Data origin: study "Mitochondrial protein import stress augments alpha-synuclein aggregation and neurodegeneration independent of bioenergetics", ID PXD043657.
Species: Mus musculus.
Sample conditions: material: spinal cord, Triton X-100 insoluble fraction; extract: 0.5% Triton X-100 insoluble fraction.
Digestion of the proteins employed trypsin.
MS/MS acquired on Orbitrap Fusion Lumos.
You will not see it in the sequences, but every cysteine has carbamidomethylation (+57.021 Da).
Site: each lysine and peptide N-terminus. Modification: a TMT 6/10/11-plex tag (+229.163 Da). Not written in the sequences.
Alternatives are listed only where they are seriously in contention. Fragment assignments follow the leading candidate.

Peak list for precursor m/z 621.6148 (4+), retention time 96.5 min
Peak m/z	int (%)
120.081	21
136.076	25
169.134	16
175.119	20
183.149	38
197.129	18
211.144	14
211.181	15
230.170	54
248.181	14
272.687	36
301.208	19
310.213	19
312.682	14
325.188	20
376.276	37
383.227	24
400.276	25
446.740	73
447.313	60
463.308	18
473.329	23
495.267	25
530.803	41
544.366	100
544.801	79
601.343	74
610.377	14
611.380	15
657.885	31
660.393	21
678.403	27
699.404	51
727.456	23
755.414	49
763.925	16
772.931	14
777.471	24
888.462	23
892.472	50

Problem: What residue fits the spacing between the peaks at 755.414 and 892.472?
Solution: The gap is 137.058, which matches histidine (H), residue mass 137.059.

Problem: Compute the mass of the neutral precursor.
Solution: Mass (neutral) 2482.430 Da, computed as (m/z − 1.00728) × 4.

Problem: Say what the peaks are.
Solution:
y2+ +KA: 447.313
y3+ +P: 544.366
y3++: 272.687
b2+ +VA: 400.276
b5+ +PEE: 755.414
b6+ +H: 892.472
b6++: 446.740
b7++ +P: 495.267
b8++ +V: 544.801
b9++ +L: 601.343
b10++ +L: 657.885
b12++ +TE: 772.931
b11-H2O++: 699.404
b12-H2O++: 763.925
internal-PV-CO: 169.134
internal-PL-CO: 183.149
internal-PV: 197.129
internal-PL: 211.144
internal-PVL: 310.213
internal-PLN: 325.188
tag ion: 230.170

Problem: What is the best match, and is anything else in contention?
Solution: VAPEEHPVLLTEAPLNPKA [0.98]

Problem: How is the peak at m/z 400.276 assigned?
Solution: The ion b2+ gives the peak at m/z 400.276; it corresponds to the first 2 residues (VA), charge 1+.

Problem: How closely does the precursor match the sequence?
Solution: Calculated m/z: 621.6123; error: +4.0 ppm.

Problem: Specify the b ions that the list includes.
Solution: b2, b5, b6, b7, b8, b9, b10 and b12.